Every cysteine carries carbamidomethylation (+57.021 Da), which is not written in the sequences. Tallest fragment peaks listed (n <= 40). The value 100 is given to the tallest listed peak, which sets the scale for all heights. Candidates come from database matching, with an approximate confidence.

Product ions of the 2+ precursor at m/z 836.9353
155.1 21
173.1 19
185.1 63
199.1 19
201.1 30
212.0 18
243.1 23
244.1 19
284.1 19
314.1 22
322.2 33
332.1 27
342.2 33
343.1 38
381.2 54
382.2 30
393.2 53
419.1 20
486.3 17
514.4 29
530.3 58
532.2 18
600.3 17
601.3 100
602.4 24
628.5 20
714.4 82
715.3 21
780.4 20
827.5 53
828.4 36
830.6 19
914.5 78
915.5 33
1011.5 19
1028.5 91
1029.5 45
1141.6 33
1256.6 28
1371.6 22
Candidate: LSTDDLNSLIAHAHR(+10.01) (99%)
Modifications: a heavy SILAC label on R15; Molecular formula: C64[13C]6H115N19[15N]4O24; Theoretical neutral mass: 1671.8568 Da; Intensity explained: 67%; Protein: MICOS complex subunit MIC60 (IMMT, Q16891); Measured neutral mass: 1671.856 Da; Residues whose order the peaks leave open: none
Peak labels: y1 +R(+10.01) (185.1) | y2 +H (322.2) | y3 +A (393.2) | y4 +H (530.3) | y5 +A (601.3) | y6 +I (714.4) | y7 +L (827.5) | y8 +S (914.5) | y9 +N (1028.5) | y10 +L (1141.6) | y11 +D (1256.6) | y12 +D (1371.6) | y14^2 +ST (780.4) | b2 +LS (201.1) | b5 +TDD (532.2) | y9-17 (1011.5) | b3-18 (284.1) | a2 (173.1) | y5+i (602.4) | y6+i (715.3) | y8+i (915.5) | y9+i (1029.5)

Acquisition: Material from Homo sapiens was analysed. The spectra were recorded on Orbitrap Fusion. Expect fragment mass errors of up to 0.5 m/z.